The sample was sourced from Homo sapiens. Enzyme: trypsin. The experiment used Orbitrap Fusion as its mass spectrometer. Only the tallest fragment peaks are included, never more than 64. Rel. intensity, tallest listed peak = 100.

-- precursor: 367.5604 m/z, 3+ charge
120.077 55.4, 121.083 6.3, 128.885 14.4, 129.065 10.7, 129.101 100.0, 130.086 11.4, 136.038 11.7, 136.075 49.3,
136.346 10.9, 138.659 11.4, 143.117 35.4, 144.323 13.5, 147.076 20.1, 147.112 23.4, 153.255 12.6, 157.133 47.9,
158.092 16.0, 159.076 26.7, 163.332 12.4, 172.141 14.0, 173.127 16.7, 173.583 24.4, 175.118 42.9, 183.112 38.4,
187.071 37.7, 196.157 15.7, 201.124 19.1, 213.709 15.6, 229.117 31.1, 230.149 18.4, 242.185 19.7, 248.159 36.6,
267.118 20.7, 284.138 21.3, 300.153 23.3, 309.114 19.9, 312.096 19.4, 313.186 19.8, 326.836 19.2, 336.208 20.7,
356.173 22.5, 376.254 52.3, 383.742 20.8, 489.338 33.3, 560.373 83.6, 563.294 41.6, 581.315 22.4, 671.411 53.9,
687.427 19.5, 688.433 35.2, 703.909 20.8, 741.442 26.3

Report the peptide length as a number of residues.
Residue count: 10.

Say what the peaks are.
y1-H2O (129.101), y1-NH3 (130.086), y1 (147.112), a2 (201.124), b2 (229.117), y2-H2O (230.149), y2 (248.159), b3 (300.153), internal ALQ (313.186), y6-NH3++ (336.208), y3 (376.254), y4 (489.338), y5 (560.373), y6-NH3 (671.411), y6 (688.433)

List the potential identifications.
* LDALQAIKTK | confident